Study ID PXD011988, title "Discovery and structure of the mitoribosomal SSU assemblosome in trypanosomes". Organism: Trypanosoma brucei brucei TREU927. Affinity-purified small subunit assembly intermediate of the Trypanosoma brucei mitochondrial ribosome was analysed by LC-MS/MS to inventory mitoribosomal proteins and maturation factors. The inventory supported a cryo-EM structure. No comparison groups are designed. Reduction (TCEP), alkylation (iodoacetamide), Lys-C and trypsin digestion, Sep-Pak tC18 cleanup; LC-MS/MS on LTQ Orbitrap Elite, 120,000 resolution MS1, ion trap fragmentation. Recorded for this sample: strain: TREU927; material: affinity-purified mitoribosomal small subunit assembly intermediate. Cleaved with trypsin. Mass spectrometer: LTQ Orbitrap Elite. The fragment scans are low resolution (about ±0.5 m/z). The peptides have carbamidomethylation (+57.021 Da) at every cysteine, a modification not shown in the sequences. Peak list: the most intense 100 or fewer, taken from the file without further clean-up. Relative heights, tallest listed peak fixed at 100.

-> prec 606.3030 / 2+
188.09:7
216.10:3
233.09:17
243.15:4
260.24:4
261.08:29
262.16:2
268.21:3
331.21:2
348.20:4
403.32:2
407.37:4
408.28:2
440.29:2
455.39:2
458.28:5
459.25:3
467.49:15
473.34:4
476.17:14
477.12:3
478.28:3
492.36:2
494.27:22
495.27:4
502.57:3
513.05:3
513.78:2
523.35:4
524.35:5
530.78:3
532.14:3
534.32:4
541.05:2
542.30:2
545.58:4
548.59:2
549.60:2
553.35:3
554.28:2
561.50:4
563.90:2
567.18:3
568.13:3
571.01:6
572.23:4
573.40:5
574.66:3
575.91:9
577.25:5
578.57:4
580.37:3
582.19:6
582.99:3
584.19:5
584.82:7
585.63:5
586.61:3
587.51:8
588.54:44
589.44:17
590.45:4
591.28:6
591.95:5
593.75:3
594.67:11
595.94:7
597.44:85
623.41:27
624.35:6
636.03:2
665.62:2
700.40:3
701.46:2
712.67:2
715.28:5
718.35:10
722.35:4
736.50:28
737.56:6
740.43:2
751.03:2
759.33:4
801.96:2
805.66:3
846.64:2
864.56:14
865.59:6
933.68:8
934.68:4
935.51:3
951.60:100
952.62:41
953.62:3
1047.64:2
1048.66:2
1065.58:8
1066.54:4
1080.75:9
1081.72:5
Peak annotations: 260.24 -> y2 +LK | 407.37 -> y3 +F | 494.27 -> y4 +S | 623.41 -> y5 +E | 736.50 -> y6 +L | 864.56 -> y7 +Q | 951.60 -> y8 +S | 1080.75 -> y9 +E | 261.08 -> b2 +ME | 348.20 -> b3 +S | 476.17 -> b4 +Q | 718.35 -> b6 +LE | 1065.58 -> b9 +SFL | 846.64 -> y7-H2O | 933.68 -> y8-H2O | 467.49 -> y8-H2O^2 | 331.21 -> b3-NH3 | 458.28 -> b4-H2O | 700.40 -> b6-H2O | 1047.64 -> b9-H2O | 233.09 -> a2 | 597.44 -> parent-H2O^2 | 477.12 -> b4 M+1 | 495.27 -> y4 M+1 | 624.35 -> y5 M+1 | 737.56 -> y6 M+1 | 865.59 -> y7 M+1 | 934.68 -> y8-H2O M+1 | 952.62 -> y8 M+1 | 1066.54 -> b9 M+1 | 1081.72 -> y9 M+1
Peptide: MESQLESFLK (99%)
Modified residues: none
Chemical formula: C53H86N12O18S
Calculated mass: 1210.5904 Da
Mass error: +0.9 ppm
Bond coverage: 9 of 9
Protein: RNA helicase (Tb04.2H8.840, Q583X9)
Residues: 82-91
Taxon: Trypanosoma brucei
Neutral mass: 1210.591 Da